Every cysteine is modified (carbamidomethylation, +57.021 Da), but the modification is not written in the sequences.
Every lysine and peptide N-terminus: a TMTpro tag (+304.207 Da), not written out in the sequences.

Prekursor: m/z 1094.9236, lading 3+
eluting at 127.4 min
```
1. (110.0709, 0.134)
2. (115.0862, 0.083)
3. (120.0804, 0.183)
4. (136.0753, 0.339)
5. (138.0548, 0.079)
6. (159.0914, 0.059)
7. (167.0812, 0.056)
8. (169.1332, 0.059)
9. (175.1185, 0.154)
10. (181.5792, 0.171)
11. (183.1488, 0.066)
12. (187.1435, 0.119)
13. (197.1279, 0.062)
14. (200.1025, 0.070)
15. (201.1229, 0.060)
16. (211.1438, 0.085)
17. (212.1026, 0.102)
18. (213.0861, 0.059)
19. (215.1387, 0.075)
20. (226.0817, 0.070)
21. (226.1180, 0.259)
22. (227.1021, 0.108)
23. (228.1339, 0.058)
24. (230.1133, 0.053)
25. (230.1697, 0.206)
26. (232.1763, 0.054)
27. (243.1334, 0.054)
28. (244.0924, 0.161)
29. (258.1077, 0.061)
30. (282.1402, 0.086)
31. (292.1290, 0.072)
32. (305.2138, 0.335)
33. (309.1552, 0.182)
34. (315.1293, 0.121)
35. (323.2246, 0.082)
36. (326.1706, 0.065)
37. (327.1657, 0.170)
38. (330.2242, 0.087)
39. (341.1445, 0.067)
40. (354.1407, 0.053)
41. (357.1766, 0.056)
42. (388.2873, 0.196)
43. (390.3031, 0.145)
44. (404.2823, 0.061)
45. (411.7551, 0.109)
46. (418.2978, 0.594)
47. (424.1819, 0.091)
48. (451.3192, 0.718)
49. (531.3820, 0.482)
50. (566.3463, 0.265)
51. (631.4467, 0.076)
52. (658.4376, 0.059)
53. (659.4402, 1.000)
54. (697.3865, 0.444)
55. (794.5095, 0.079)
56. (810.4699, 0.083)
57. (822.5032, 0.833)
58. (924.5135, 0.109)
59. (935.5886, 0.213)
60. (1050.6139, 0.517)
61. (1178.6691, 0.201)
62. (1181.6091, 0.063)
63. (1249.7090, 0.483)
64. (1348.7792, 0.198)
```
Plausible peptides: {"LLQYLDQAVAQDPQTLEQNIMDK": "very strong"}
PTMs: only the fixed ones | Monoisotopic mass: 3281.7463 Da | Precursor error: +0.8 ppm | Intensity explained: 78% | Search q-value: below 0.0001 | Order not fixed by the main ion series: A10-L16, E17-Q18
Labelled peaks: 451.32 y1; 566.35 y2; 697.39 y3; 810.47 y4; 924.51 y5; 1181.61 y7; 418.30 b1; 531.38 b2; 659.44 b3; 822.50 b4; 935.59 b5; 1050.61 b6; 1178.67 b7; 1249.71 b8; 1348.78 b9; 390.30 a1; 631.45 a3; 794.51 a4; 187.14 int TL-CO; 197.13 int TL-H2O; 200.10 int QA; 212.10 int QT-H2O; 213.09 int DP; 215.14 int TL; 226.12 int PQ; 228.13 int NI; 230.11 int QT; 243.13 int LE; 244.09 int DQ; 258.11 int EQ; 292.13 int QY; 309.16 int PQT-H2O; 315.13 int DQA; 327.17 int PQT; 341.14 int QDP; 357.18 int LDQ; 136.08 imm. Y; 305.21 tag ion

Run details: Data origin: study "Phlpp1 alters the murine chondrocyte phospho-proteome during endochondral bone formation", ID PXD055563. organism=Mus musculus. Experimental condition: material: chondrocytes; extract: total protein (unenriched); fraction: 09. The proteins underwent trypsin digestion. Tandem mass spectra were obtained on Orbitrap Fusion Lumos.